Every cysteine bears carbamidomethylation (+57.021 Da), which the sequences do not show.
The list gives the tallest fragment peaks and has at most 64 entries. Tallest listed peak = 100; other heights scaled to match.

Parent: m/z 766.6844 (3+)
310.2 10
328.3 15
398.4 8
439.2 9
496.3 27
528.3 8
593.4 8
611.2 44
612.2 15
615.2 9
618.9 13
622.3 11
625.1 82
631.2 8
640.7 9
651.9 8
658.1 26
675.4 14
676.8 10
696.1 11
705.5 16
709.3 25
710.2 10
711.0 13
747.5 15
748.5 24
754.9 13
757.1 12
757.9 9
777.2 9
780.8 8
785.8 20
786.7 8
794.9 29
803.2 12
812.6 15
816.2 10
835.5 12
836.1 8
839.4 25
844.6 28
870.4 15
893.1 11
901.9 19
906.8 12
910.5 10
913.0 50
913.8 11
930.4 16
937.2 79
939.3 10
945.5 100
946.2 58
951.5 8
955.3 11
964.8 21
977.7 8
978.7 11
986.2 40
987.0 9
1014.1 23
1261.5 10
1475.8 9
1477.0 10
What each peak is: 439.2 [y3 +S(+79.97)PR] | 496.3 [y4 +G] | 611.2 [y5 +D] | 839.4 [y7 +EV] | 910.5 [y8 +A] | 986.2 [y18^2] | 328.3 [b3 +EVV] | 794.9 [b15^2] | 844.6 [b16^2 +V] | 901.9 [b17^2 +D] | 930.4 [b18^2 +G] | 398.4 [y4-H3PO4] | 593.4 [y5-H2O] | 812.6 [y8-H3PO4] | 310.2 [b3-H2O] | 893.1 [b17-H2O^2] | 785.8 [y14^2 or b15-H2O^2] | 835.5 [y15^2 or b16-H2O^2] | 937.2 [y18-H3PO4^2 or y17^2] | 612.2 [y5 iso1]
Interpretation: EVVPGM(+15.99)VLTGM(+15.99)ELAEVDGS(+79.97)PR
ID confidence: confident, 98%
Modifications: oxidation on M6, oxidation on M11 and phosphorylation on S19
Chemical formula: C93H157N24O37PS2
Explained intensity: 36%
Cleavages seen: 7 of 20
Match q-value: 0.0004
Neutral mass: 2297.031 Da
Order taken from the database: E1-V3, P4-L13, S19-R21

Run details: The sample: organism: Chlamydomonas reinhardtii; material: cells; medium: photoautotrophic, nitrogen-deficient, air with 5% CO2. Proteins were cut into peptides with trypsin. The spectra were recorded on LTQ Orbitrap. MS2 resolution: low (0.5 m/z tolerance).